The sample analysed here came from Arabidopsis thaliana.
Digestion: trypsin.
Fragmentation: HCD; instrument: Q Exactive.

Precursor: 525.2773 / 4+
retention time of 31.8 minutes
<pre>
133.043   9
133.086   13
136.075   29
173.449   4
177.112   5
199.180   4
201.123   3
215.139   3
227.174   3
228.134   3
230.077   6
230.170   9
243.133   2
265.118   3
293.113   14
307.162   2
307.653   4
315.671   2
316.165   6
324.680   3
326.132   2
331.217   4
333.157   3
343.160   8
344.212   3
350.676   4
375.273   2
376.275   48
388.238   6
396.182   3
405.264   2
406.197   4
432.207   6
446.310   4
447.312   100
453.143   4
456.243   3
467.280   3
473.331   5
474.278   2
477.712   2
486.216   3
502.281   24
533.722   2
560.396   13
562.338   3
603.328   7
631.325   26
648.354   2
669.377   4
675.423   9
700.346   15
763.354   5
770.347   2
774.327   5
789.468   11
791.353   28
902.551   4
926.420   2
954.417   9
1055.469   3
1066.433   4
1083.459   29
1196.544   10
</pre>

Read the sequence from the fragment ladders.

The neutral mass is 2097.080 Da for the 4+ precursor at m/z 525.2773.

From the C-terminus, the y series, with water plus one proton (19.018) as its origin:
y1 376.275: +357.257 = K(+229.16)
y2 447.312: +71.037 = A
y3 560.396: +113.084 = L/I
y4 675.423: +115.027 = D
y5 789.468: +114.045 = N
y6 902.551: +113.083 = L/I
What is left from the last y ion to MH+: 1195.54 = residues left unassigned

From the N-terminus, the b series, with one proton (1.007) as its origin:
b1 331.217: +330.210 = T with the terminal +229.16
b2 388.238: +57.021 = G
b3 502.281: +114.043 = N
b4 631.325: +129.044 = E
b5 791.353: +160.028 = C(+57.02)
b6 954.417: +163.064 = Y
b7 1083.459: +129.042 = E
b8 1196.544: +113.085 = L/I

Matched to (tmt)-TGNEC(cam)YELLNDLAK(tmt), 2097.082 Da calc. Telling L from I takes more than these masses.

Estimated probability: 99%
Assigned peaks: immonium C(cam) 133.043, immonium Y 136.075, int. LL-CO 199.180, int. EL-CO 215.139, int. LL 227.174, int. LN 228.134, int. ND 230.077, intact tag 230.170, int. EL 243.133, int. YE-CO 265.118, int. YE 293.113, b1 331.217, int. LND 343.160, y1 376.275, b2 388.238, int. YEL 406.197, y2 447.312, int. EC(cam)Y 453.143, int. LLND 456.243, b3 502.281, y3 560.396, a4 603.328, b4 631.325, y4 675.423, a5 763.354, b5-NH3 774.327, y5 789.468, b5 791.353, y6 902.551, a6 926.420, b6 954.417, a7 1055.469, b7-NH3 1066.433, b7 1083.459, b8 1196.544